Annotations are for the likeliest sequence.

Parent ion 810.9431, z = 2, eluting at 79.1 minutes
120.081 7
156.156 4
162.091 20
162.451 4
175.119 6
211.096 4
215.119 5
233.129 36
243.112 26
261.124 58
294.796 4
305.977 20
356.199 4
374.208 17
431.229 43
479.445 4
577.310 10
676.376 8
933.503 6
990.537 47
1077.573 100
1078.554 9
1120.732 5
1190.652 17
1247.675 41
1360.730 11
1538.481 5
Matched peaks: 175.119 -> y(1) +R | 577.310 -> y(5) | 676.376 -> y(6) +V | 933.503 -> y(9) +GSL | 990.537 -> y(10) +G | 1077.573 -> y(11) +S | 1190.652 -> y(12) +L | 1247.675 -> y(13) +G | 261.124 -> b(2) +(+42.01)-FA | 374.208 -> b(3) +L | 431.229 -> b(4) +G | 243.112 -> b(2)-H2O | 356.199 -> b(3)-H2O | 162.091 -> a(1) | 233.129 -> a(2) | 120.081 -> imm(F)
First choice: (+42.01)-FALGLSGGSLVSMLAR (prob. 85%); or another sequence or form (prob. 15%)
Formula: C72H121N19O21S; Theoretical neutral mass: 1619.8705 Da; Error: +0.7 ppm; Backbone bonds with an ion: 9 of 15; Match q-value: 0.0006; Taxon: Homo sapiens; Precursor neutral mass: 1619.872 Da; Residues whose order the peaks leave open: F1-A2, G8-L10, S12-A15

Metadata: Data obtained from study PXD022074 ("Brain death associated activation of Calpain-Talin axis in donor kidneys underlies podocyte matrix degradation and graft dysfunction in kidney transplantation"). In terms of species, the sample is from Homo sapiens. Sample details: run type: fraction series; material: kidney cortex biopsy, pooled; fraction: gel slice 18. Digestion protease: trypsin. The instrument used was Q Exactive HF.